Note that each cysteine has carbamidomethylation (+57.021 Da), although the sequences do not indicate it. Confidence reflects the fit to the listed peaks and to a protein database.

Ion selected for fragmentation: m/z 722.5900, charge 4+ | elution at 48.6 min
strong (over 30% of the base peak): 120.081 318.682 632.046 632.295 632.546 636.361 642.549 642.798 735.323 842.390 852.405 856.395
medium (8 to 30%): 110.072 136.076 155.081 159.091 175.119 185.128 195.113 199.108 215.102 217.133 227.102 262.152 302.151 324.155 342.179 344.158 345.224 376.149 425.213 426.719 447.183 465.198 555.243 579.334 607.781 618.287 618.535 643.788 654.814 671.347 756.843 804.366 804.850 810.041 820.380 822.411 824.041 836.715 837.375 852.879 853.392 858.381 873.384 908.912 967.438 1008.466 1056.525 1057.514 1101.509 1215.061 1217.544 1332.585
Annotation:
ion	m/z
Imm-H	110.072
Imm-F	120.081
Imm-Y	136.076
Imm-W	159.091
y1	175.119
y6++	318.682
int PPE	324.155
int FPP	342.179
y3	345.224
y8++	426.719
y5	579.334
y22++++	632.046
y22++++ 13C	632.295
y22++++ 13C2	632.546
y6	636.361
y13++	735.323
y21+++	810.041
y22+++	842.390
y16++	908.912
y18++	1008.466
y19++	1101.509
y11	1217.544
y12	1332.585
Candidate: [Carbamyl]-ATFPPEWAQLPHHDSYDSEGPHGLR
Confidence: probable, 90%
Modified residues: carbamylation on the N-terminus; Theoretical neutral mass: 2886.3110 Da; Matched intensity: 50%; Cleavages seen: 13 of 24; From protein: Gamma-glutamylaminecyclotransferase (GGACT, Q9BVM4); Species: Homo sapiens; Measured neutral mass: 2886.331 Da; Order not fixed by the main ion series: A1-F3, P5-E6, A8-Q9, L10-H12, S15-D17, S18-E19, P21-H22, G23-L24

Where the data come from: Organism(s): Homo sapiens. Digestion of the proteins employed trypsin. The technique used to fragment the peptides was HCD.